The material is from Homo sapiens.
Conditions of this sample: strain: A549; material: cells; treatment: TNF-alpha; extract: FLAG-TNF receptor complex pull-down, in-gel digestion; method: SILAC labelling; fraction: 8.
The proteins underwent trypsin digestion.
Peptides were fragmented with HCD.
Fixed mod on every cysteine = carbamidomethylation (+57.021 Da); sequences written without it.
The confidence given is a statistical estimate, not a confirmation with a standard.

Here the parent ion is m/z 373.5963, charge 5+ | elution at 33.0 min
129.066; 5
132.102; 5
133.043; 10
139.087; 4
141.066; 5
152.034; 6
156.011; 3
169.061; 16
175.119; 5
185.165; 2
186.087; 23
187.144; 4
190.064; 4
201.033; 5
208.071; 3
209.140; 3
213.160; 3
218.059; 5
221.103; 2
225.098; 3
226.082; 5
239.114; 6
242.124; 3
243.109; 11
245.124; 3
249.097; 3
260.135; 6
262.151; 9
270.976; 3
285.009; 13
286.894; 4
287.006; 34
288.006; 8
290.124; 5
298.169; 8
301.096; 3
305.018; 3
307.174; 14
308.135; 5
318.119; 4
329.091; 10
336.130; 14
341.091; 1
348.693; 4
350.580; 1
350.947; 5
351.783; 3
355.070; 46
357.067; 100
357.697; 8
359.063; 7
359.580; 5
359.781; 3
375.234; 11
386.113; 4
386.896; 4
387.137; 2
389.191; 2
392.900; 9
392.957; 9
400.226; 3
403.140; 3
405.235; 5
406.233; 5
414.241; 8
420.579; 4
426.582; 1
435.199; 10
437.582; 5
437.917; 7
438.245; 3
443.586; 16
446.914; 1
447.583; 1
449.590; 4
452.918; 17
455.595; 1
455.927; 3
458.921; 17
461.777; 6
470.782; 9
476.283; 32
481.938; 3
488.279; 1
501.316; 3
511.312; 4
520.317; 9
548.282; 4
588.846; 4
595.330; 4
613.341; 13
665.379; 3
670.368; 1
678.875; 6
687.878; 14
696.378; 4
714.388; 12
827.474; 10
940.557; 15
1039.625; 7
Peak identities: y1 at 175.119 | y2 at 262.151 | y3 at 375.234 | y4 at 476.283 | y5 at 613.341 | y5++ at 307.174 | y6 at 714.388 | y6++ at 357.697 | y7 at 827.474 | y7++ at 414.241 | y8 at 940.557 | y8++ at 470.782 | y9 at 1039.625 | y9++ at 520.317 | y10++ at 588.846 | y10+++ at 392.900 | y11+++ at 426.582 | y12+++ at 455.595 | b2 at 186.087 | b3 at 243.109 | b4 at 403.140 | y2-NH3 at 245.124 | y5-H2O at 595.330 | y5-H2O++ at 298.169 | y6-H2O at 696.378 | y6-H2O++ at 348.693 | y7-H2O++ at 405.235 | y8-H2O++ at 461.777 | y9-H2O++ at 511.312 | b2-NH3 at 169.061 | b3-H2O at 225.098 | b3-NH3 at 226.082 | b4-NH3 at 386.113 | immonium C(cam) at 133.043
Best hit: GQGCPSTHVLLTHTISR
Confidence: 99%
Modifications: only the fixed ones
Molecular formula: C78H130N26O25S
Calculated monoisotopic mass: 1862.9421 Da
Precursor error: +1.6 ppm
Explained intensity: 37%
Bond coverage: 15 of 16
Protein: Tumor necrosis factor (TNF, P01375)
Protein positions: 142-158
Organism: Homo sapiens